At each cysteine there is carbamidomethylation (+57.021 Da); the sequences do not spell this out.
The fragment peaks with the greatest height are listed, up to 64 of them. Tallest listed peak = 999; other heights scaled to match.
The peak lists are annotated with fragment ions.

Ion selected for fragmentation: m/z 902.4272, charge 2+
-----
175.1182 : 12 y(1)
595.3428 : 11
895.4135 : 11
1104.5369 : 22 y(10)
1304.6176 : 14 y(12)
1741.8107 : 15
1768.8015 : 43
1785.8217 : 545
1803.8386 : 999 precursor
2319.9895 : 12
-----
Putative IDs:
#1 QLEEAEEEATRANASR 60%

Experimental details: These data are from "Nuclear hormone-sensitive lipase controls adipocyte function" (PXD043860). The sample was taken from Homo sapiens. Cleavage enzyme: trypsin. The data come from Q Exactive. Fragment peaks have been charge-reduced to 1+ wherever their charge could be determined.